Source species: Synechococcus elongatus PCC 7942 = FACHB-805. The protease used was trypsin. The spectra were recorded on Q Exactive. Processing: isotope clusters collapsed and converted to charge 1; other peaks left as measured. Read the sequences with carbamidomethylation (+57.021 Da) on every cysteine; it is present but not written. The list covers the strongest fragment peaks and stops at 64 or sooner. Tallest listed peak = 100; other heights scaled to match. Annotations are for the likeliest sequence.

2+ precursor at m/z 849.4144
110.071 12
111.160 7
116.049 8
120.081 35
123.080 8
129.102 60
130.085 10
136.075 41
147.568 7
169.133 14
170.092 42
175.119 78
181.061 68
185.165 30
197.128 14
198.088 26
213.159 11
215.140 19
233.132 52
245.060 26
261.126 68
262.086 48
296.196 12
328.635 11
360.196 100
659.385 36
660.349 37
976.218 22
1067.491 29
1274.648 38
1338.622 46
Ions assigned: {"imm(Y)": 136.075, "y1": 175.119, "internal-LV-CO": 185.165, "b2-CH4SO": 197.128, "internal-LV": 213.159, "a2": 233.132, "b2": 261.126, "b3-CH4SO": 296.196, "b3": 360.196, "y6": 660.349, "y9": 1067.491, "y12": 1338.622}
ID: M[Oxidation]LVTGIEYDGPIAM[Oxidation]R
Reliability: 0.90
Calculated mass: 1696.8164 Da
Matched intensity: 51%
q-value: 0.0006
Precursor neutral mass: 1696.814 Da
Residues whose order the peaks leave open: M1-L2, T4-I6, E7-D9, G10-M14